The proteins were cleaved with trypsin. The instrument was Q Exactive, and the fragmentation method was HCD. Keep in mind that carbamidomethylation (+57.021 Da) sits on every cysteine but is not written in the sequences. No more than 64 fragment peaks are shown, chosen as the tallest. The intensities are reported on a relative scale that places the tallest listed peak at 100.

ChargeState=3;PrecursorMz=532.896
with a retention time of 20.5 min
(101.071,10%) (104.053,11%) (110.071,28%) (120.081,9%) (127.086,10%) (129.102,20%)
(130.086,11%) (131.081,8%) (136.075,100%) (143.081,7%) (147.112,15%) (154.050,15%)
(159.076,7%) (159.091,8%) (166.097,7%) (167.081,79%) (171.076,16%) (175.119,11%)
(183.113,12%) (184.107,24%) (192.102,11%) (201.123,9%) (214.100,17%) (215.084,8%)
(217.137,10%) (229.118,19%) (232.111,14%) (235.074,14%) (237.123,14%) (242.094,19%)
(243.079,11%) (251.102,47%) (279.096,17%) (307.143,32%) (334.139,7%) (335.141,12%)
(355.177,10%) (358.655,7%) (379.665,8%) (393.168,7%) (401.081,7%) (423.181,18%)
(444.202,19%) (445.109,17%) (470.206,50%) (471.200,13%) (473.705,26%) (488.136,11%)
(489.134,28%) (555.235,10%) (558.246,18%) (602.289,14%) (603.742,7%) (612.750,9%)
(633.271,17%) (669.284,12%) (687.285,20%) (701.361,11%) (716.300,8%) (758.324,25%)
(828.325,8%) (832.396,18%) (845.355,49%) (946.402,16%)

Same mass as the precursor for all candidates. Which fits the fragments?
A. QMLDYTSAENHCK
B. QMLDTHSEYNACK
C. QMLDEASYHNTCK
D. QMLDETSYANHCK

A

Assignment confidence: confident
Annotated peaks:
Y immonium 136.075
b(4)-H2O 470.206
y(7) 845.355
internal-DY-CO 251.102
y(2) 307.143
H immonium 110.071
y(8)^2 473.705
y(6) 758.324
y(5) 687.285
y(1)-H2O 129.102
internal-LD 229.118
y(3) 444.202
b(2)-H2O 242.094
y(4) 558.246
y(7)^2 423.181
b(5)-H2O 633.271
internal-DY 279.096
y(8) 946.402
y(1) 147.112
a(2) 232.111
y(11)^2 669.284
y(5)-H2O^2 335.141
M immonium 104.053
y(1)-NH3 130.086
b(2)-NH3 243.079
b(3)-H2O 355.177
y(9)^2 555.235
a(1) 101.071
y(10)^2 612.750
internal-LD-CO 201.123
y(7)-NH3 828.325
y(6)^2 379.665
internal-SA-CO 131.081
internal-SA 159.076
y(10)-H2O^2 603.742